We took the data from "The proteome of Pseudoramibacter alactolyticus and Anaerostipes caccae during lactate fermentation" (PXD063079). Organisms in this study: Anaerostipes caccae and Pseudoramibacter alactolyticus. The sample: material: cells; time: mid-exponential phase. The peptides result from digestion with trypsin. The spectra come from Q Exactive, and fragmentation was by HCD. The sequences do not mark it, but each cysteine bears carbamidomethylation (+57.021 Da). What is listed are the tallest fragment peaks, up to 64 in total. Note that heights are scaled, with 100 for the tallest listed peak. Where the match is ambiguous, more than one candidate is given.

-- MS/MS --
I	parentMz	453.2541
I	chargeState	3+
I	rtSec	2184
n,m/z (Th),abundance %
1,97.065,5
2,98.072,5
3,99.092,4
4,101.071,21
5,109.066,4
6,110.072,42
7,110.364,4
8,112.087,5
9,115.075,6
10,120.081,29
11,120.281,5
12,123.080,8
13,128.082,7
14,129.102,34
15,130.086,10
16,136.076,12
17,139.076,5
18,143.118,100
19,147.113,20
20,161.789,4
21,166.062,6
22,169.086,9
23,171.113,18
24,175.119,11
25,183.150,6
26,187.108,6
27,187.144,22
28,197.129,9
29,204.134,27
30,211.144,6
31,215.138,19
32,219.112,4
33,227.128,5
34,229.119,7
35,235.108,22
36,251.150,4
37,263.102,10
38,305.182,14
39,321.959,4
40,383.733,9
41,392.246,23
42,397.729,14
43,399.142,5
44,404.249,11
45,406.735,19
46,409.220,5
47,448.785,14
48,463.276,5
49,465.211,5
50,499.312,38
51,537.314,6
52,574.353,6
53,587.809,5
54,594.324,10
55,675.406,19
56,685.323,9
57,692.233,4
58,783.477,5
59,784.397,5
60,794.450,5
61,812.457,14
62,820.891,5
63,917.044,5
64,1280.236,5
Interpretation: GLDFIHTAVVTGK
Est. probability: 0.99
Molecular formula: C62H100N16O18 | Precursor error: +0.2 ppm | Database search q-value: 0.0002 | Source protein: DUF2148 domain-containing protein (ANACAC_00048, B0M921) | Residues: 32-44 | Precursor neutral mass: 1356.740 Da
Identified fragments: 147.113: y1; 204.134: y2; 305.182: y3; 404.249: y4; 574.353: y6; 675.406: y7; 812.457: y8; 406.735: y8^2; 463.276: y9^2; 594.324: y11^2; 171.113: b2; 784.397: b7; 129.102: y1-18; 130.086: y1-17; 187.108: y2-17; 794.450: y8-18; 397.729: y8-18^2; 143.118: a2; 229.119: internal LD; 235.108: internal DF-28; 251.150: internal IH; 263.102: internal DF; 409.220: internal HTAV; 110.072: imm H; 120.081: imm F